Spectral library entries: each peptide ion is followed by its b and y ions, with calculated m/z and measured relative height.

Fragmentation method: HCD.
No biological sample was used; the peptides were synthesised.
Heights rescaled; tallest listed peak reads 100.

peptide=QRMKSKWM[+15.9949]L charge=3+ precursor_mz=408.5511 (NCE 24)
132.10  38 = y1; 272.65  4 = b4^2+; 285.17  8 = b2; 380.22  17 = b6^2+
416.21  6 = b3; 465.22  6 = y3; 473.26  25 = b7^2+; 544.30  19 = b4
546.78  100 = b8^2+; 548.29  11 = y8^2+; 593.31  10 = y4; 680.34  37 = y5

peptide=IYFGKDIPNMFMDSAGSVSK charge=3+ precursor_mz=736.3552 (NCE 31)
147.11  19 = y1; 234.14  21 = y2; 277.15  47 = b2; 333.21  6 = y3
420.25  8 = y4; 441.21  3 = y9^2+; 467.76  3 = b8^2+; 477.27  26 = y5
524.78  10 = b9^2+; 548.30  18 = y6; 590.30  4 = b10^2+; 635.34  46 = y7
685.81  8 = y13^2+; 724.37  20 = b6; 750.36  81 = y8; 837.45  37 = b7
881.40  100 = y9; 892.42  6 = y17^2+; 965.96  21 = y18^2+; 1028.47  51 = y10
1047.49  4 = y19^2+; 1048.55  40 = b9; 1159.51  10 = y11; 1179.59  17 = b10
1370.61  36 = y13

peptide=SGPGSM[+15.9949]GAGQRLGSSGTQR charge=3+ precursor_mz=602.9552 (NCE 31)
145.06  10 = b2; 175.12  5 = y1; 242.11  11 = b3; 299.14  13 = b4
386.17  6 = b5; 481.26  6 = y9^2+; 545.29  4 = y10^2+; 548.28  5 = y5
558.27  4 = b12^2+; 573.80  32 = y11^2+; 609.32  15 = y12^2+; 635.31  4 = y6
637.83  100 = y13^2+; 692.33  11 = y7; 711.35  59 = y14^2+; 754.87  66 = y15^2+
783.38  94 = y16^2+; 805.42  6 = y8; 831.90  32 = y17^2+

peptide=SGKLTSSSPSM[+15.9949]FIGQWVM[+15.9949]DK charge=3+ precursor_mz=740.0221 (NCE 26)
147.11  7 = y1; 262.14  4 = y2; 273.16  2 = b3; 386.24  7 = b4
409.18  17 = y3; 466.74  2 = b10^2+; 487.29  10 = b5; 496.75  9 = y8^2+
508.24  20 = y4; 540.26  17 = b11^2+; 570.28  2 = y9^2+; 574.32  4 = b6
613.79  25 = b12^2+; 643.80  3 = y10^2+; 661.35  11 = b7; 670.33  13 = b13^2+
694.32  20 = y5; 735.84  28 = y12^2+; 748.38  24 = b8; 762.87  3 = b15^2+
779.36  8 = y13^2+; 822.38  13 = y6; 845.44  3 = b9; 855.91  4 = b16^2+
879.40  100 = y7; 932.47  8 = b10; 978.96  3 = b18^2+; 992.49  44 = y8
1079.50  10 = b11; 1139.56  13 = y9; 1226.57  14 = b12

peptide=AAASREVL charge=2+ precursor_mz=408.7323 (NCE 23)
132.10  16 = y1; 143.08  38 = b2; 214.12  5 = b3; 231.17  2 = y2
293.65  4 = b6^2+; 301.15  1 = b4; 337.70  7 = y6^2+; 343.19  4 = b7^2+
360.21  1 = y3; 373.21  5 = y7^2+; 457.25  1 = b5; 516.31  2 = y4
586.29  11 = b6; 603.35  23 = y5; 674.38  100 = y6; 685.36  26 = b7
745.42  15 = y7

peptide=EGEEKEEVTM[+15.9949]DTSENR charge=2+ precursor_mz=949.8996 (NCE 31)
175.12  29 = y1; 289.16  37 = y2; 316.11  13 = b3; 445.16  23 = b4
505.24  27 = y4; 573.25  24 = b5; 606.28  79 = y5; 702.29  58 = b6
721.31  29 = y6; 727.83  62 = y12^2+; 792.35  40 = y13^2+; 831.34  41 = b7
868.35  21 = y7; 885.38  32 = y15^2+; 930.41  53 = b8; 969.39  100 = y8
1031.45  8 = b9; 1068.46  54 = y9; 1197.51  67 = y10; 1293.52  9 = b11
1326.55  82 = y11; 1454.64  9 = y12